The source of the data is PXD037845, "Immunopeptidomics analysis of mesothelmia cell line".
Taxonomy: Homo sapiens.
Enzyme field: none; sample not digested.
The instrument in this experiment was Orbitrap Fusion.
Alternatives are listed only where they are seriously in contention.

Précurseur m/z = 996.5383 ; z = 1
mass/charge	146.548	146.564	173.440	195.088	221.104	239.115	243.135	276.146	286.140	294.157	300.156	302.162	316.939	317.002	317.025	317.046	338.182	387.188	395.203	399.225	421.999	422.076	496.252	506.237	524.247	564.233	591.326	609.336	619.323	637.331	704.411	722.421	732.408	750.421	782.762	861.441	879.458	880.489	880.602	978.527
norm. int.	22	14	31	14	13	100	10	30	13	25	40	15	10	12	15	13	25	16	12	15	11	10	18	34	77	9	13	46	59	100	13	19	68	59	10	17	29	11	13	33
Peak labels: b2 +HT (239.12) | b3 +V (338.18) | b4 +G (395.20) | b5 +E (524.25) | b6 +L (637.33) | b7 +I (750.42) | b8 +E (879.46) | b5-H2O (506.24) | b6-H2O (619.32) | b7-H2O (732.41) | b8-H2O (861.44) | a5 (496.25) | a6 (609.34) | a7 (722.42) | precursor-H2O (978.53) | EL internal (243.14) | VGE internal (286.14) | GEL internal (300.16) | TVGE internal (387.19) | VGEL internal (399.23)
Putative peptide: HTVGELIEV
Confidence in the match: 0.99
PTMs: none
Molecular formula: C44H73N11O15
Theoretical neutral mass: 995.5288 Da
Explained intensity: 72%
Bond coverage: 7 of 8
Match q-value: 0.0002
Protein: Mitotic spindle assembly checkpoint protein MAD1 (MAD1L1, Q9Y6D9)
Species: Homo sapiens
Neutral mass: 995.531 Da
Stretches of unproven order: H1-T2